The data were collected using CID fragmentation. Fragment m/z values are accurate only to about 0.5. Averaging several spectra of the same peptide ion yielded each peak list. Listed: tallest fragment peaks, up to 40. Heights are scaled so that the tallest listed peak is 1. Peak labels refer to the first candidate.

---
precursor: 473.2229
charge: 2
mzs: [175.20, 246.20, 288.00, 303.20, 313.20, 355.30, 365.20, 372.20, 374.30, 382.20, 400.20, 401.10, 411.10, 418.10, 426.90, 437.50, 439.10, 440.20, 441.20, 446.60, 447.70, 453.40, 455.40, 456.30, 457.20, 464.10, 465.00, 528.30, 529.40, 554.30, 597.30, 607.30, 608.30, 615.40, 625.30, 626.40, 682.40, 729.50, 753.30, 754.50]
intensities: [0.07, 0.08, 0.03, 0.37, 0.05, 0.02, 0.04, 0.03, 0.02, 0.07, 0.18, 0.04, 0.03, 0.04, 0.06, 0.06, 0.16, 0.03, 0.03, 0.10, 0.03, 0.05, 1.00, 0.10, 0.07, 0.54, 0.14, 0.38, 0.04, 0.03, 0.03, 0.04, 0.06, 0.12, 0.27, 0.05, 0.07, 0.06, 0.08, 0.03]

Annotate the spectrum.
175.20: y1
246.20: y2
374.30: y4
528.30: y6
615.40: y7
729.50: y8
365.20: y8^2
418.10: b4
597.30: y7-H2O
313.20: b3-H2O
400.20: b4-H2O
554.30: b6-H2O
625.30: b7-H2O
682.40: b8-H2O
753.30: b9-H2O
303.20: y3 or a3
464.10: precursor-H2O^2
529.40: y6 13C

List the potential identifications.
ESNSGPAGAR - secure

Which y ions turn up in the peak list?
y1, y2, y4, y6, y7 and y8.

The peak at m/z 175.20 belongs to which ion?
m/z 175.20 = y1; the last residue (R), charge 1+.